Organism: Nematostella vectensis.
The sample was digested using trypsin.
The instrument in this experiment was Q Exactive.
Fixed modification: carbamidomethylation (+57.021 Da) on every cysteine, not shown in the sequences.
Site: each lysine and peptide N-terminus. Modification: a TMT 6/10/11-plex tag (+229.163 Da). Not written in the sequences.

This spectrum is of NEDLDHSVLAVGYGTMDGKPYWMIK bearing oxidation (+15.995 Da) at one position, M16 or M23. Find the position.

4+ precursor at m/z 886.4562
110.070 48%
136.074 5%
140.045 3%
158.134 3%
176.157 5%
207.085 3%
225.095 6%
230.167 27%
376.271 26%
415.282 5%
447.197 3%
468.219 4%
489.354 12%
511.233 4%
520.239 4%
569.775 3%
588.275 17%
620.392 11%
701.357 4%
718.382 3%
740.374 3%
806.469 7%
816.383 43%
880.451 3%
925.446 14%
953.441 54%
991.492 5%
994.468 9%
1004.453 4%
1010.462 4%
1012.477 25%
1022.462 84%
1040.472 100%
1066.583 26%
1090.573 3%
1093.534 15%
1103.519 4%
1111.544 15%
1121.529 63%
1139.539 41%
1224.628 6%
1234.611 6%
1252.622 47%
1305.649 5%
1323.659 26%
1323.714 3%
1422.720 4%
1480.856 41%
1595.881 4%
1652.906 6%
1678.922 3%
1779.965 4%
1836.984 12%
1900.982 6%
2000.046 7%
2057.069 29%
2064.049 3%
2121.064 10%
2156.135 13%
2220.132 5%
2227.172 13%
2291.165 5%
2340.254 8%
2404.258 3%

The site is M16, and the peptide is written NEDLDHSVLAVGYGTM(+15.99)DGKPYWMIK. The fragment evidence, y3 at 620.392, y6 at 1066.583 and y8 at 1480.856, agrees with M16 but not with M23.

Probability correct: 99%
Ion assignments: immonium H 110.070, immonium Y 136.074, int HS-H2O 207.085, int HS 225.095, whole tag 230.167, y1 376.271, int GK 415.282, int PYW 447.197, b6-H2O 2+ 468.219, y2 489.354, b3 588.275, y3 620.392, b4 701.357, b12 2+ 740.374, y4 806.469, b5 816.383, a6 925.446, b6 953.441, a7 1012.477, b7-H2O 1022.462, b7 1040.472, y6 1066.583, a8 1111.544, b8-H2O 1121.529, b8 1139.539, a9 1224.628, b9-H2O 1234.611, b9 1252.622, b10-H2O 1305.649, b10 1323.659, b11 1422.720, y8 1480.856, y9 1595.881, y10-CH4SO 1678.922, y11-CH4SO 1779.965, y12-CH4SO 1836.984, y12 1900.982, y13-CH4SO 2000.046, y14-CH4SO 2057.069, y13 2064.049, y14 2121.064, y15-CH4SO 2156.135, y15 2220.132, y16-CH4SO 2227.172, y16 2291.165, y17-CH4SO 2340.254, y17 2404.258